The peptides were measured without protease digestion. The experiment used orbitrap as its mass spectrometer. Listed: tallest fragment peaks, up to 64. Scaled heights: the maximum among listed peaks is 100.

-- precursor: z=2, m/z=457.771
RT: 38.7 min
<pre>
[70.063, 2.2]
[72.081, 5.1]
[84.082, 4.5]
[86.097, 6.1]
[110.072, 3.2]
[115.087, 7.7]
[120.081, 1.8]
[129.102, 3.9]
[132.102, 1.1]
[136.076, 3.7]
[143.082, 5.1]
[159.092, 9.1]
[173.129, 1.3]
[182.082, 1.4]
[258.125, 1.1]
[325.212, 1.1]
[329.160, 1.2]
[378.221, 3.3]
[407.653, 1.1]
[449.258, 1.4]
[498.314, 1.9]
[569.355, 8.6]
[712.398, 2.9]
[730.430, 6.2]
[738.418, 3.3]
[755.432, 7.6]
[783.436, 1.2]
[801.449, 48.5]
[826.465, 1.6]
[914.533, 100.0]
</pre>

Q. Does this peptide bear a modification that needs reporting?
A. Modifications to report: none.

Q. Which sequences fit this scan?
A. AAWARRAL (very high)

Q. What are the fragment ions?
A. 914.53: p; 159.09: W immonium; 569.36: y5-NH3; 115.09: a2; 755.43: y6-NH3; 86.10: L/I immonium; 143.08: b2; 378.22: y6-NH3 2+; 712.40: b6; 498.31: y4-NH3; 826.47: y7-NH3; 449.26: p-NH3 2+; 329.16: b3; 783.44: b7; 132.10: y1

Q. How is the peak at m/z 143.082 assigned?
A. m/z 143.082 represents b2, namely the first 2 residues (AA), charge 1+.

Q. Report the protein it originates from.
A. Melanoma-associated antigen D2 (MAGED2, Q9UNF1), residues 235 to 242.